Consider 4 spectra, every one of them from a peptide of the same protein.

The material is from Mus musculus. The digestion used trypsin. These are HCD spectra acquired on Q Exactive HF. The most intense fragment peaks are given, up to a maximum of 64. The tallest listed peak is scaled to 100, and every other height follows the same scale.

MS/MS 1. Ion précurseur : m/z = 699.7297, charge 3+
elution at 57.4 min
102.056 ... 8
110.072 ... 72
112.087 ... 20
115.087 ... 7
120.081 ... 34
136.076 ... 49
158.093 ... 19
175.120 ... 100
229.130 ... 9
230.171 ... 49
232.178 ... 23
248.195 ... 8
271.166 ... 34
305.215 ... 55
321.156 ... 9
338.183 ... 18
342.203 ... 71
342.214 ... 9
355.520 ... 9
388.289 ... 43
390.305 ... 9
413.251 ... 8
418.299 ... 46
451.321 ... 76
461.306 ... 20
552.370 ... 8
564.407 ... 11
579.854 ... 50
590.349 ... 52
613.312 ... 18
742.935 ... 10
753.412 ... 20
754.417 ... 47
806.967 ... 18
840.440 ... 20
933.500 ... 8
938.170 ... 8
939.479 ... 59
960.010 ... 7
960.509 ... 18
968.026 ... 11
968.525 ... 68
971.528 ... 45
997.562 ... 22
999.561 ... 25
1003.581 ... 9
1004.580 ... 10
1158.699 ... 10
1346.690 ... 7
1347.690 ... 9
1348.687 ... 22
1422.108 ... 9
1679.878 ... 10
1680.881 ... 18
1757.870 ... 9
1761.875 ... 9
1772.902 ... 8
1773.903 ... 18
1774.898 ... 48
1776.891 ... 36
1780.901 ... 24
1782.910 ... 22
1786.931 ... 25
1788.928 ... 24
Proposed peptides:
#1 [TMTpro]-LGDYADLK[TMTpro]QFYR (99%)
Marked peaks:
* 112.087 = Imm-R-NH3
* 120.081 = Imm-F
* 136.076 = Imm-Y
* 158.093 = y1-NH3
* 175.120 = y1
* 305.215 = intact tag
* 321.156 = y2-NH3
* 338.183 = y2
* 390.305 = a1
* 418.299 = b1
* 579.854 = y6++
* 590.349 = b3
* 613.312 = y4
* 742.935 = b8++
* 753.412 = b4
* 754.417 = y9++
* 806.967 = b9++
* 840.440 = y11++
* 939.479 = b6
* 1158.699 = y6
* 1679.878 = y11
* 1680.881 = y11 isotope

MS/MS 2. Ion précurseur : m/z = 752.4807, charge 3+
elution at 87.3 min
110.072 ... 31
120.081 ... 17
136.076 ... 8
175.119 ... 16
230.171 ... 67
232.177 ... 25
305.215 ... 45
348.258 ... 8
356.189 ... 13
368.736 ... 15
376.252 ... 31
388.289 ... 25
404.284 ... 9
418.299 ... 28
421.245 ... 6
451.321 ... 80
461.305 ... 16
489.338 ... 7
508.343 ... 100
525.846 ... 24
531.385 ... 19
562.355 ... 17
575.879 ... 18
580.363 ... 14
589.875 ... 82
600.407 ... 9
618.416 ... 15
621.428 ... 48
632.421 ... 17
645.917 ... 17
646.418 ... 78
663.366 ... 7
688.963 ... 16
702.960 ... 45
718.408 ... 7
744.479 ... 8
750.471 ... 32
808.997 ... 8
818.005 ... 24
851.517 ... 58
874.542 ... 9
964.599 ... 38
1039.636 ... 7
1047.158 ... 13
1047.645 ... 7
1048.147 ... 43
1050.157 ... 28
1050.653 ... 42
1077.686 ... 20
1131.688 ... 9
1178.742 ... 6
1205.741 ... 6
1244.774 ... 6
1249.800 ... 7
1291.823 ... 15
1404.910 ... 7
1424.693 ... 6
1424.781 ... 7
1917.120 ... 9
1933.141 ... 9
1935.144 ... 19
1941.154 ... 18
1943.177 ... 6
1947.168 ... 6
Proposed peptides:
#1 [TMTpro]-ALK[TMTpro]EQLLTELGK[TMTpro] (99%)
Marked peaks:
* 305.215 = intact tag
* 348.258 = a1
* 376.252 = b1
* 451.321 = y1
* 489.338 = b2
* 508.343 = y2
* 525.846 = b4++
* 562.355 = K[TMTpro]E internal
* 589.875 = b5++
* 621.428 = y3
* 646.418 = b6++
* 702.960 = b7++
* 744.479 = b8-H2O++
* 750.471 = y4
* 808.997 = b9-H2O++
* 818.005 = b9++
* 851.517 = y5
* 874.542 = b10++
* 964.599 = y6
* 1077.686 = y7
* 1178.742 = b5
* 1205.741 = y8
* 1291.823 = b6
* 1404.910 = b7

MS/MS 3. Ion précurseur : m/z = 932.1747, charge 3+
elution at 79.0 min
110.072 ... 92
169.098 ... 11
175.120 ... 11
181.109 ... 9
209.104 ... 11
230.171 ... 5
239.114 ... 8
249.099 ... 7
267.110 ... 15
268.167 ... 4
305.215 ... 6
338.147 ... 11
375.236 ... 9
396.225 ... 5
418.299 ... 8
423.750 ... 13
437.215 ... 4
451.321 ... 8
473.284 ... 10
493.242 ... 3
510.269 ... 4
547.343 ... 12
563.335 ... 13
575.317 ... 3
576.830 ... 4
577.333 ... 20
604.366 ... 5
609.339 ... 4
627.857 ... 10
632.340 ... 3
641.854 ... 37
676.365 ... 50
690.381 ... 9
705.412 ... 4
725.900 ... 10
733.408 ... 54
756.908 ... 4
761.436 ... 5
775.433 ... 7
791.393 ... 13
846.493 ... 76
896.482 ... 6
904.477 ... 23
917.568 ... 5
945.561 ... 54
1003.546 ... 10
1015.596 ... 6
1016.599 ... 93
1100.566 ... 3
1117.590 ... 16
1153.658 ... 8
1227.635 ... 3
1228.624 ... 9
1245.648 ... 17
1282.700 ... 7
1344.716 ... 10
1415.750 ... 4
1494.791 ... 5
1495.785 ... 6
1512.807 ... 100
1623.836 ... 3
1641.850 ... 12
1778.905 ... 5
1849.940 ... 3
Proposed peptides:
#1 [TMTpro]-LEGELVAHEPAVQNVLDTAESLR (99%)
Marked peaks:
* 110.072 = Imm-H
* 169.098 = PA internal
* 175.120 = y1
* 181.109 = AH-CO internal
* 209.104 = AH internal
* 239.114 = HE-CO internal
* 249.099 = HE-H2O internal
* 267.110 = HE internal
* 268.167 = PAV internal
* 305.215 = intact tag
* 338.147 = AHE internal
* 375.236 = y3
* 396.225 = PAVQ internal
* 418.299 = b1
* 437.215 = VAHE internal
* 510.269 = PAVQN internal
* 547.343 = b2
* 575.317 = y5
* 577.333 = b8++
* 604.366 = b3
* 609.339 = PAVQNV internal
* 641.854 = b9++
* 676.365 = y6
* 690.381 = b10++
* 705.412 = a4
* 725.900 = b11++
* 733.408 = b4
* 756.908 = y14++
* 775.433 = b12++
* 791.393 = y7
* 846.493 = b5
* 896.482 = b14++
* 904.477 = y8
* 917.568 = a6
* 945.561 = b6
* 1003.546 = y9
* 1016.599 = b7
* 1100.566 = y10-NH3
* 1117.590 = y10
* 1153.658 = b8
* 1227.635 = y11-H2O
* 1228.624 = y11-NH3
* 1245.648 = y11
* 1282.700 = b9
* 1344.716 = y12
* 1415.750 = y13
* 1494.791 = y14-H2O
* 1495.785 = y14-NH3
* 1512.807 = y14
* 1623.836 = y15-H2O
* 1641.850 = y15
* 1778.905 = y16
* 1849.940 = y17

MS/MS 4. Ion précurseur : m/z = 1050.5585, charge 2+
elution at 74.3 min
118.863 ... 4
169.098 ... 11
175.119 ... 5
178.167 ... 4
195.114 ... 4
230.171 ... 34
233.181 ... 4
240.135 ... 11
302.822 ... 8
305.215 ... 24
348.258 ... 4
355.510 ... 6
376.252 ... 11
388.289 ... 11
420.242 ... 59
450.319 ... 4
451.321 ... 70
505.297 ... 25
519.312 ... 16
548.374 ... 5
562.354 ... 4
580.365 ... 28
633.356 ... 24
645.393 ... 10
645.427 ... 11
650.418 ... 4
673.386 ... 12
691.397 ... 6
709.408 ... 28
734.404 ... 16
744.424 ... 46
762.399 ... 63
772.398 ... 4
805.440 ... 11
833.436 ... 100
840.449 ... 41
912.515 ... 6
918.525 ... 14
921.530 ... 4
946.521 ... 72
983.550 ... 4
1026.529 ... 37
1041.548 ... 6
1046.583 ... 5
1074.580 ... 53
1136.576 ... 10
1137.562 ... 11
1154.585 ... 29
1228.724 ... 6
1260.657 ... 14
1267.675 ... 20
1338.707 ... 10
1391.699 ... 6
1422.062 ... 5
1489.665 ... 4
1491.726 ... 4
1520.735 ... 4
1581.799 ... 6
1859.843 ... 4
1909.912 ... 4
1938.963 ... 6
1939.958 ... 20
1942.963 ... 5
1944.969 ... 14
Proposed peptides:
#1 [TMTpro]-DVNEAIQWMEEK[TMTpro] (99%)
Marked peaks:
* 305.215 = intact tag
* 420.242 = b1
* 451.321 = y1
* 519.312 = b2
* 562.354 = y2-H2O
* 580.365 = y2
* 633.356 = b3
* 691.397 = y3-H2O
* 709.408 = y3
* 734.404 = a4
* 762.399 = b4
* 805.440 = a5
* 833.436 = b5
* 840.449 = y4
* 918.525 = a6
* 946.521 = b6
* 1026.529 = y5
* 1041.548 = parent-H2O++
* 1046.583 = a7
* 1074.580 = b7
* 1136.576 = y6-H2O
* 1137.562 = y6-NH3
* 1154.585 = y6
* 1260.657 = b8
* 1267.675 = y7
* 1338.707 = y8
* 1391.699 = b9
* 1520.735 = b10
* 1581.799 = y10

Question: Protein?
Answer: Spectrin alpha chain, erythrocytic 1 (Spta1, P08032).